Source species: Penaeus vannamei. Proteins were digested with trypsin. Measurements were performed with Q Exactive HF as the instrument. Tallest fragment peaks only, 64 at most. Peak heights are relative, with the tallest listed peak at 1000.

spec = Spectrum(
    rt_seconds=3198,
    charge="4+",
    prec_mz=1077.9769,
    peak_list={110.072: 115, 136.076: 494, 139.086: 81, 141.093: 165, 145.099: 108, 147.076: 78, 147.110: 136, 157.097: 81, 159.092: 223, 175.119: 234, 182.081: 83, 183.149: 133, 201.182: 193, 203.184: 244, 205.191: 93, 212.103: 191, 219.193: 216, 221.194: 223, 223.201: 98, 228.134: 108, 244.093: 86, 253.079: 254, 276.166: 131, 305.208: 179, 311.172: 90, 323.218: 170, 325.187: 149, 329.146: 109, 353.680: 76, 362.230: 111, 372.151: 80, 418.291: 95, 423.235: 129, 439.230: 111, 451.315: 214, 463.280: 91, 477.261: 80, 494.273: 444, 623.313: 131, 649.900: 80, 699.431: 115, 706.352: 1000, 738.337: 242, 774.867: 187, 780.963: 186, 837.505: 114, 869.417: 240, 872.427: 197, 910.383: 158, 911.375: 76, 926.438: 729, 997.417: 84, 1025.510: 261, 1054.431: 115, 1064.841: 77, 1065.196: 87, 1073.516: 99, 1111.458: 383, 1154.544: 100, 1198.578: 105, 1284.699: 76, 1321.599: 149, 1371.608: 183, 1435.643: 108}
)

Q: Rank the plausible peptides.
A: [+304.2054]-GTC[+57.0215]N[+0.9840]GDSGGPLNLNGM[+15.9949]TYGITSFGSSAGC[+57.0215]EVGYPDAFTR, 99%

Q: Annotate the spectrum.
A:
y6	706.352
y8	926.438
immonium Y	136.076
y4	494.273
b9	1111.458
y9	1025.510
b4	738.337
y7	869.417
y1	175.119
int. GGP	212.103
y12	1371.608
b6	910.383
int. PLN	325.187
b11	1321.599
y2	276.166
b3	623.313
y3	423.235
b8	1054.431
b1	362.230
b12	1435.643
int. LN	228.134
y10	1154.544
b2	463.280
b7	997.417
int. VG	157.097
y6 2+	353.680

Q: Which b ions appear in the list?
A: b1, b2, b3, b4, b6, b7, b8, b9, b11 and b12.

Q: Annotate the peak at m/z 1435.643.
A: mz=1435.643; ion=b12; description=the first 12 residues (GTCNGDSGGPLN), charge 1+

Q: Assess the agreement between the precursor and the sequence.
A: The m/z should be 1077.9820 in theory, so the error is -4.7 ppm.

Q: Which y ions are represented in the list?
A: y1, y2, y3, y4, y6, y7, y8, y9, y10 and y12.